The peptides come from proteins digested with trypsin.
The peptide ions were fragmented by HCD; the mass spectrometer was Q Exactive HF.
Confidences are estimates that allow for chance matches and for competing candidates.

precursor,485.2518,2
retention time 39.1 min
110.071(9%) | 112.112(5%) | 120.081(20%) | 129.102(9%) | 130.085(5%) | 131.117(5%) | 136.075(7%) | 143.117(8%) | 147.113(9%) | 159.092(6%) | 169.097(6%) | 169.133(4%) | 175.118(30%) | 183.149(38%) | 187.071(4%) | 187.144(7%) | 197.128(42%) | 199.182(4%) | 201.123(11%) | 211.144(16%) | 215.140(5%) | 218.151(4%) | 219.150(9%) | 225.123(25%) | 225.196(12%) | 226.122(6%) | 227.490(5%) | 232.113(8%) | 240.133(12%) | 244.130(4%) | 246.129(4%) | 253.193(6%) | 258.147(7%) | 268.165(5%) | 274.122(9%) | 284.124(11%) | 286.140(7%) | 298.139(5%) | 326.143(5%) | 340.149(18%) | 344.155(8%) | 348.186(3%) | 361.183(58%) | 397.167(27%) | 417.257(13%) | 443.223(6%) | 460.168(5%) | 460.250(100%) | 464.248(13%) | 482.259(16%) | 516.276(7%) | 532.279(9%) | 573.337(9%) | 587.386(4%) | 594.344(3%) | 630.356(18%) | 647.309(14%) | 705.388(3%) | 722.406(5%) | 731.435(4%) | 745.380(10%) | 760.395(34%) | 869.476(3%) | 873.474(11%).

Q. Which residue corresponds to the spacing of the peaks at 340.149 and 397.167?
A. Gap: 57.018 | Match: glycine (G) | Residue mass: 57.021

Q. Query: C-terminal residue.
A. R, that is, arginine.

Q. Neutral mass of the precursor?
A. A neutral mass of 968.489 Da follows from (m/z − 1.00728) × 2.

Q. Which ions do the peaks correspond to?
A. 175.118 is y1; 187.071 is int GE; 197.128 is a2; 225.123 is b2; 286.140 is int LDG; 340.149 is b3; 344.155 is y3-NH3; 361.183 is y3; 397.167 is b4; 443.223 is y4-NH3; 460.250 is y4; 573.337 is y5; 630.356 is y6; 745.380 is y7

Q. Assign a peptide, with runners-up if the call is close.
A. (pyro)-QLDGIVGER [firm]